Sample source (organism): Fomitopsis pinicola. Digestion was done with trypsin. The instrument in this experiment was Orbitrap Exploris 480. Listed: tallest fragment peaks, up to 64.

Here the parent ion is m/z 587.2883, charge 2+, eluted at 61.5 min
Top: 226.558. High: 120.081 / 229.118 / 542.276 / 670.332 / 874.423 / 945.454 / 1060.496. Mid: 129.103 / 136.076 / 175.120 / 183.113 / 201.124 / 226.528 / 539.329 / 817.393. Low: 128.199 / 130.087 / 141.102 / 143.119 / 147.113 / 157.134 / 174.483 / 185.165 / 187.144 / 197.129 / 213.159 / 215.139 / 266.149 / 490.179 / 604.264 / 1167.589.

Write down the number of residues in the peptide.
The peptide is 10 residues long.

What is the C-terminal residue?
R, arginine.

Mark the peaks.
175.120,y1
542.276,y4
670.332,y5
817.393,y6
874.423,y7
945.454,y8
1060.496,y9
229.118,b2
201.124,a2
120.081,imm F
136.076,imm Y

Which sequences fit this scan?
  LDAGFQGFYR: almost certain, 99%

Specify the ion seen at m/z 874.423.
At m/z 874.423 the ion is y7, which denotes the last 7 residues (GFQGFYR), charge 1+.